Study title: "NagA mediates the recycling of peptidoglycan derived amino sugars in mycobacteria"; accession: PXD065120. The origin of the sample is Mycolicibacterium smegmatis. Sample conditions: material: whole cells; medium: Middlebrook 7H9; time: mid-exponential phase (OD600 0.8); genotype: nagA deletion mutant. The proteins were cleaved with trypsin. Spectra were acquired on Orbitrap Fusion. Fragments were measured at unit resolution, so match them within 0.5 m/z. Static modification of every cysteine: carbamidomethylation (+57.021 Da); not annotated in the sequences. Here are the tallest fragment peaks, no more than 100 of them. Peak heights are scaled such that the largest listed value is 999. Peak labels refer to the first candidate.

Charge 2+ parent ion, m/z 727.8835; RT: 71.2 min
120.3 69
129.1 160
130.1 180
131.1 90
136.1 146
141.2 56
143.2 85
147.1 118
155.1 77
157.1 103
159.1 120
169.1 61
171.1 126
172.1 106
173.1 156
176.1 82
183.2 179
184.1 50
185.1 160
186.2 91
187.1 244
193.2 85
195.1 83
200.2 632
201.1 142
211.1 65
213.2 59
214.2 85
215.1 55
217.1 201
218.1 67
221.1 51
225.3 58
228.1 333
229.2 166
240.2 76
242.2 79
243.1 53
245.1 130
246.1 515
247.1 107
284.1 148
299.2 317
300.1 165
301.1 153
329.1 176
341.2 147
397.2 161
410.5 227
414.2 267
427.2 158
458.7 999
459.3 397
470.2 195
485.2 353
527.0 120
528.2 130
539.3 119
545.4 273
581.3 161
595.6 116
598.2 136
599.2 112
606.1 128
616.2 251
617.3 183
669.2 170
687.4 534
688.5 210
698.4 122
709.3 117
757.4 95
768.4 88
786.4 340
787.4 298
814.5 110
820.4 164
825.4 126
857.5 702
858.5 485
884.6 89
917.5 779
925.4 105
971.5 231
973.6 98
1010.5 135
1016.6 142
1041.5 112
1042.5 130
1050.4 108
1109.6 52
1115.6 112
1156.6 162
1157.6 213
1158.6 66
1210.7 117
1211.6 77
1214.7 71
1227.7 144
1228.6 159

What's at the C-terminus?
Arginine, i.e. R.

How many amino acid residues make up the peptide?
Number of residues: 15.

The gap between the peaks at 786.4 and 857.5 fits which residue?
For a gap of 71.1, the match is alanine (A), with residue mass 71.0.

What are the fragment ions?
* 857.5 = y9
* 200.2 = a2
* 687.4 = y7
* 246.1 = y2
* 858.5 = y9 isotope
* 485.2 = b5
* 786.4 = y8
* 228.1 = b2
* 299.2 = b3
* 545.4 = y5
* 414.2 = b4
* 616.2 = y6
* 688.5 = y7 isotope
* 1156.6 = y12
* 581.3 = b6-NH3
* 397.2 = b4-NH3
* 1227.7 = y13
* 1041.5 = y11
* 157.1 = y1-H2O
* 768.4 = b8 or y8-H2O
* 211.1 = b2-NH3

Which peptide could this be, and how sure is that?
#1 NLADAIAVAASPDAR - 99%

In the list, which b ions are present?
b2, b3, b4 and b5.